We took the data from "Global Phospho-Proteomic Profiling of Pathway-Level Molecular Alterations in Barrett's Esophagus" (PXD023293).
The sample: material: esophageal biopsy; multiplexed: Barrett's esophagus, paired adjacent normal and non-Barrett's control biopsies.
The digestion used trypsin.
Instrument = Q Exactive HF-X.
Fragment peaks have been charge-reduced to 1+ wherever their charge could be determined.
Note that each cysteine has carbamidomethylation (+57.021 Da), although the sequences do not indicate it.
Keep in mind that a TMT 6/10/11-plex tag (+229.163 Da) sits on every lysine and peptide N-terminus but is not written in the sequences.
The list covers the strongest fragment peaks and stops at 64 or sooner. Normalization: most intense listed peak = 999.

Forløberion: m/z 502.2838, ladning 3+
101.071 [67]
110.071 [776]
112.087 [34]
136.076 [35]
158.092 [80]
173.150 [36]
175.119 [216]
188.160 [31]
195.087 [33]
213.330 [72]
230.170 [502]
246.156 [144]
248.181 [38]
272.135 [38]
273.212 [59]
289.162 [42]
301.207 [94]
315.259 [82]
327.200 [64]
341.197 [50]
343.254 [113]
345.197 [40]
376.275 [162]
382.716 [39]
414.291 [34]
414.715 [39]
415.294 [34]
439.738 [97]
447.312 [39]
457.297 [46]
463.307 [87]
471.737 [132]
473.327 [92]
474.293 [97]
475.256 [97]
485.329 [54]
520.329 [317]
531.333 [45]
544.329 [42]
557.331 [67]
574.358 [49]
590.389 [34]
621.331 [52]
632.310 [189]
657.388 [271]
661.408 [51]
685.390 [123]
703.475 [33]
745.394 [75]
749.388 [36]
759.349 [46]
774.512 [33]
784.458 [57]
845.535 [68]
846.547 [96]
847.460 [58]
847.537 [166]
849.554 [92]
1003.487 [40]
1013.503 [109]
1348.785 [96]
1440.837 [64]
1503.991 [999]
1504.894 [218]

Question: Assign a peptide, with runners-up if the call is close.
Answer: IMM(+15.99)QVHGSK, very strong, 98%

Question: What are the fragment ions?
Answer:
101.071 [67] [imm. Q]
110.071 [776] [imm. H]
112.087 [34] [unassigned]
136.076 [35] [unassigned]
158.092 [80] [unassigned]
173.150 [36] [unassigned]
175.119 [216] [unassigned]
188.160 [31] [unassigned]
195.087 [33] [unassigned]
213.330 [72] [unassigned]
230.170 [502] [cleaved tag]
246.156 [144] [unassigned]
248.181 [38] [unassigned]
272.135 [38] [unassigned]
273.212 [59] [unassigned]
289.162 [42] [unassigned]
301.207 [94] [unassigned]
315.259 [82] [a1]
327.200 [64] [unassigned]
341.197 [50] [unassigned]
343.254 [113] [b1]
345.197 [40] [unassigned]
376.275 [162] [y1]
382.716 [39] [unassigned]
414.291 [34] [unassigned]
414.715 [39] [unassigned]
415.294 [34] [unassigned]
439.738 [97] [unassigned]
447.312 [39] [unassigned]
457.297 [46] [unassigned]
463.307 [87] [y2]
471.737 [132] [unassigned]
473.327 [92] [unassigned]
474.293 [97] [b2]
475.256 [97] [unassigned]
485.329 [54] [unassigned]
520.329 [317] [y3]
531.333 [45] [unassigned]
544.329 [42] [unassigned]
557.331 [67] [b3-64]
574.358 [49] [unassigned]
590.389 [34] [unassigned]
621.331 [52] [b3]
632.310 [189] [unassigned]
657.388 [271] [y4]
661.408 [51] [unassigned]
685.390 [123] [b4-64]
703.475 [33] [unassigned]
745.394 [75] [unassigned]
749.388 [36] [b4]
759.349 [46] [unassigned]
774.512 [33] [unassigned]
784.458 [57] [b5-64]
845.535 [68] [unassigned]
846.547 [96] [unassigned]
847.460 [58] [unassigned]
847.537 [166] [unassigned]
849.554 [92] [unassigned]
1003.487 [40] [unassigned]
1013.503 [109] [unassigned]
1348.785 [96] [unassigned]
1440.837 [64] [unassigned]
1503.991 [999] [unassigned]
1504.894 [218] [unassigned]

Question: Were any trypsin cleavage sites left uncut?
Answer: No site was missed.